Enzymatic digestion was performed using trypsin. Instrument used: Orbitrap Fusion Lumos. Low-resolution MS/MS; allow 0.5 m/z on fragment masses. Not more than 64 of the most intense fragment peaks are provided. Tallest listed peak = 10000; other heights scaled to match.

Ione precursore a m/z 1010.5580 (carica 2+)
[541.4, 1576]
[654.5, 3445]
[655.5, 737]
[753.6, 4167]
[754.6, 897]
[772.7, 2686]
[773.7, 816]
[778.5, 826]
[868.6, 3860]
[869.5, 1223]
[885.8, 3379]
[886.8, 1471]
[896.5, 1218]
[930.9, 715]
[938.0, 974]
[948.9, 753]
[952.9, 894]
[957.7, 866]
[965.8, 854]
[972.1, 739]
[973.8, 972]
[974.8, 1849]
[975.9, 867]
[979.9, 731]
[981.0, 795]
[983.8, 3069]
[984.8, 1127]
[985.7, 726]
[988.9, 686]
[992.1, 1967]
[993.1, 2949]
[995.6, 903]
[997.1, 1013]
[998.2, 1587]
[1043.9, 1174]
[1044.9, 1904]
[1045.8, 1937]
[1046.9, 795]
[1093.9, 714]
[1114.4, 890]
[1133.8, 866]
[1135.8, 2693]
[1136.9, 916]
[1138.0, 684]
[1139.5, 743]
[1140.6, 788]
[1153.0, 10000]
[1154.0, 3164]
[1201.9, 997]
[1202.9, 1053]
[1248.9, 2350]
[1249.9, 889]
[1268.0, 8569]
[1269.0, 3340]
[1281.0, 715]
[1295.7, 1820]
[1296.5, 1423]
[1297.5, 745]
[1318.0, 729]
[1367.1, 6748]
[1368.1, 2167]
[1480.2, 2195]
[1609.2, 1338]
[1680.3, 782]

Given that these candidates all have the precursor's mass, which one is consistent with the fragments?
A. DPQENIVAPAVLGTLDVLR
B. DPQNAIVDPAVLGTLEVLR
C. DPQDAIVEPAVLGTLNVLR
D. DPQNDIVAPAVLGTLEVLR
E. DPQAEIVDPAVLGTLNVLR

E fits best.

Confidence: high
Ions assigned: 1153.0 [y(11)], 1268.0 [y(12)], 1367.1 [y(13)], 753.6 [b(7)], 868.6 [b(8)], 654.5 [b(6)], 885.8 [y(8)], 1269.0 [y(12)+i], 1154.0 [y(11)+i], 1135.8 [b(11)], 772.7 [y(7)], 1248.9 [b(12)], 1480.2 [y(14)], 1368.1 [y(13)+i], 541.4 [b(5)], 886.8 [y(8)+i], 1609.2 [y(15)], 869.5 [b(8)+i], 1136.9 [b(11)+i], 754.6 [b(7)+i], 965.8 [b(9)], 773.7 [y(7)+i], 1680.3 [y(16)], 655.5 [b(6)+i]